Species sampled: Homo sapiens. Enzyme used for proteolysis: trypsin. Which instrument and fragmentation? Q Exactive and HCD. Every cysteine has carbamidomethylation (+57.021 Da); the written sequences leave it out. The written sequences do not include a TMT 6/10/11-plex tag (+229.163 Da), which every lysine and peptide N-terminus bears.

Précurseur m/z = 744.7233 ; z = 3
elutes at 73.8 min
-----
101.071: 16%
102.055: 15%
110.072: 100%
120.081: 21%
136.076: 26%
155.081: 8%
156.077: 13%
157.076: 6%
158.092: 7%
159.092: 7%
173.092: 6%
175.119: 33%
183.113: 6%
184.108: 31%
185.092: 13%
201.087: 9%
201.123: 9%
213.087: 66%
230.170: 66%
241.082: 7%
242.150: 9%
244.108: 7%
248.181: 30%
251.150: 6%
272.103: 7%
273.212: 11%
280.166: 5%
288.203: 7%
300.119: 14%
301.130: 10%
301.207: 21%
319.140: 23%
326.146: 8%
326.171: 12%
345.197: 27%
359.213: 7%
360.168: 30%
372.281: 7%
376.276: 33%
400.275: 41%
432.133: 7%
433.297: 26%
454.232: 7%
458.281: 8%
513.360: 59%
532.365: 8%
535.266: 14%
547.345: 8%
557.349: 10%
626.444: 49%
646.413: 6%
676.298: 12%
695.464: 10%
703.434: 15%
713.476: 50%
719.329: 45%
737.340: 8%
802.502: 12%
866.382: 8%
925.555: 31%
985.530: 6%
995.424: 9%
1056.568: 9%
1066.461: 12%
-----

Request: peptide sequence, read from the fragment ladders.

The neutral mass calculated from the precursor m/z 744.7233 and charge 3+ is 2231.148 Da.

With water plus a proton (19.018) as the starting point, the y ladder from the C-terminus reads:
y1 175.119: +156.101 = R
y2 288.203: +113.084 = L/I
y4 535.266: +247.063 = possibly C(+57.02) + S (order not shown)
y? 737.340: +202.074 = possibly A + M, or D + S (order not shown)
y? 866.382: +129.042 = E
y? 995.424: +129.042 = E
y? 1066.461: +71.037 = A
Taking the last y ion from MH+ leaves 1165.69 = residues left unassigned

b ions: N-terminus first, starting mass one proton (1.007):
b1 301.207: +300.200 = A with the terminal +229.16
b2 400.275: +99.068 = V
b3 513.360: +113.085 = L/I
b4 626.444: +113.084 = L/I
b5 713.476: +87.032 = S
b7 925.555: +212.079 = possibly D + P (order not shown)

Joining the ladders at b 925.555 and y 1066.461: 241.15 = possibly L/I + Q (order not shown)

The steps fix AVLLS{212.079}{241.15}AEE{202.074}{247.063}LR, where a mass stands for residues that they leave open. Leu and Ile weigh the same, so both are written L.

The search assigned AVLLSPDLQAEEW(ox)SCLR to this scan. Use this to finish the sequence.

212.079 = PD (calculated 212.080)
241.15 = LQ (calculated 241.143)
202.074 = W(ox) (calculated 202.074)
247.063 = SC(cam) (calculated 247.063)
The whole peptide comes to 2231.146 Da, against 2231.148 measured.

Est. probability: 90%
Fragment matches: 175.119 [y1 +R]; 288.203 [y2 +L]; 535.266 [y4 +SC]; 737.340 [y5 +W(ox)]; 866.382 [y6 +E]; 995.424 [y7 +E]; 1066.461 [y8 +A]; 301.207 [b1 +A]; 400.275 [b2 +V]; 513.360 [b3 +L]; 626.444 [b4 +L]; 713.476 [b5 +S]; 925.555 [b7 +PD]; 158.092 [y1-NH3]; 719.329 [y5-H2O]; 360.168 [y5-H2O++]; 695.464 [b5-H2O]; 273.212 [a1]; 372.281 [a2]; 300.119 [int. SPD]; 326.171 [int. PDL]; 454.232 [int. PDLQ]; 101.071 [immonium Q]; 102.055 [immonium E]; 159.092 [immonium W]; 230.170 [cleaved tag]